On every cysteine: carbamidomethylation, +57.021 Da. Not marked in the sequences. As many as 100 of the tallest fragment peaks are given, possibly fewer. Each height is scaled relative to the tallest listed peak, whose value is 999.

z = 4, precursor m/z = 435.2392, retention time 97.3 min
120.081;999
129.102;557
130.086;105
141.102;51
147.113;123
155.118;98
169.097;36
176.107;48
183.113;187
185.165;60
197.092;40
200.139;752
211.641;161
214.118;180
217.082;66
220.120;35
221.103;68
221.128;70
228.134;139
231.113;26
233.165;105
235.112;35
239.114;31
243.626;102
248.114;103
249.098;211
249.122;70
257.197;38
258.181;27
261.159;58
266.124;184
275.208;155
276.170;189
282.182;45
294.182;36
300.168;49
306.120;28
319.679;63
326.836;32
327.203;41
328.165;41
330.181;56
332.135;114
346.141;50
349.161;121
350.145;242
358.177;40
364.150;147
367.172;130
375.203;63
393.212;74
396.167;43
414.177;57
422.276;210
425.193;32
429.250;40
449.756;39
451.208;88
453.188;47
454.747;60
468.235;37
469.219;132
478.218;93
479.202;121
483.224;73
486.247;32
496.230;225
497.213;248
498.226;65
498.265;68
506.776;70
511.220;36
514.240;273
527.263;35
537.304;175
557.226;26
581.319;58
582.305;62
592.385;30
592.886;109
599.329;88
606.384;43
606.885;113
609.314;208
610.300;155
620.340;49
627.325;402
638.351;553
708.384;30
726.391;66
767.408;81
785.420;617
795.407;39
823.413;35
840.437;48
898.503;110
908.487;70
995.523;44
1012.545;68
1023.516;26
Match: QHTFLVNLFTDFKK
Chance of being right: 0.99
Elemental formula: C83H124N20O21; Cleavages seen: 12 of 13; Protein match: Eukaryotic translation initiation factor 3 subunit B (LOC113494682, A0A7E5VL21); Organism: Trichoplusia ni; Measured neutral mass: 1736.928 Da; Order not fixed by the main ion series: Q1-H2
Fragment annotation:
- immonium F, 120.081
- y1-H2O, 129.102
- y1-NH3, 130.086
- y1, 147.113
- int. NL-CO, 200.139
- y3++, 211.641
- int. VN, 214.118
- int. TD, 217.082
- int. HT-H2O, 221.103
- int. TF-CO, 221.128
- int. NL, 228.134
- int. TF-H2O, 231.113
- int. FL-CO, 233.165
- int. HT, 239.114
- b2-H2O, 248.114
- b2-NH3, 249.098
- int. TF, 249.122
- y2-H2O, 257.197
- y2-NH3, 258.181
- int. FL, 261.159
- b2, 266.124
- y2, 275.208
- int. FK, 276.170
- y5++, 319.679
- int. LVN, 327.203
- int. FTD-H2O, 346.141
- b3-H2O, 349.161
- b3-NH3, 350.145
- int. FTD, 364.150
- b3, 367.172
- int. NLF, 375.203
- y6++, 393.212
- y3, 422.276
- y7++, 449.756
- a4, 486.247
- b4-H2O, 496.230
- b4-NH3, 497.213
- y8-NH3++, 498.265
- y8++, 506.776
- int. FTDF, 511.220
- b4, 514.240
- y4, 537.304
- a5, 599.329
- b5-H2O, 609.314
- b5-NH3, 610.300
- y5-H2O, 620.340
- b5, 627.325
- y5, 638.351
- b6-H2O, 708.384
- b6, 726.391
- y6-H2O, 767.408
- y6, 785.420
- b7-NH3, 823.413
- b7, 840.437
- y7, 898.503
- y8-NH3, 995.523
- y8, 1012.545

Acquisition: The sample was obtained from Trichoplusia ni. Experimental condition: strain: High Five cells; material: purified recombinant human UBR4/KCMF1/CALM1 complex with copurified insect proteins; extract: HisTrap affinity and size-exclusion purification. The protease used was trypsin. Run on Orbitrap Exploris 480, fragmented with HCD.